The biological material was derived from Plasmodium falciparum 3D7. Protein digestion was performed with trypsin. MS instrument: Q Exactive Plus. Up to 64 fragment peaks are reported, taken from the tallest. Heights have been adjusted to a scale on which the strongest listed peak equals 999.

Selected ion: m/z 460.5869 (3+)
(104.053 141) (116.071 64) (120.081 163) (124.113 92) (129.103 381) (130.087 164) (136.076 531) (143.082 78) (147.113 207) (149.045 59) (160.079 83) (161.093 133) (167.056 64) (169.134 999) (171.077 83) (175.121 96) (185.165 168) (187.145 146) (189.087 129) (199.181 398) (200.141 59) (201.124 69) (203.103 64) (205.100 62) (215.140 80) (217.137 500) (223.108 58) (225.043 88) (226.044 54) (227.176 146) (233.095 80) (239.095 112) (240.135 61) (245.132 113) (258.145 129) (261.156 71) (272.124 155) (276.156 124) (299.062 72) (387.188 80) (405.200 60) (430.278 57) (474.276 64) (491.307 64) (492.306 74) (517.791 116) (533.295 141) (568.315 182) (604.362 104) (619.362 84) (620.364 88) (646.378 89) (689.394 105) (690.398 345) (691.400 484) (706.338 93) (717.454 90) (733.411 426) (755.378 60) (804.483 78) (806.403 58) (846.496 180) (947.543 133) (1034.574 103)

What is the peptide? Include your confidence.
1) LMTSTISIKEEK: 0.99

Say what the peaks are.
{"a2+": 217.137, "y6+": 733.411, "y1-H2O+": 129.103, "y1+": 147.113, "y10++": 568.315, "y7+": 846.496, "y1-NH3+": 130.087, "y4+": 533.295, "Imm-M": 104.053, "y8+": 947.543, "y2-H2O+": 258.145, "y2+": 276.156, "y9++": 517.791, "b2+": 245.132, "y9+": 1034.574, "y5+": 646.378, "y3-H2O+": 387.188, "y8++": 474.276, "y3++": 203.103, "y3+": 405.200}

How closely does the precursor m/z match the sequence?
A theoretical m/z of 460.5865 puts the error at +0.8 ppm.

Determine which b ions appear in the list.
b2.

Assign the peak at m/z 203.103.
It is y3++ at m/z 203.103: the last 3 residues (EEK), charge 2+.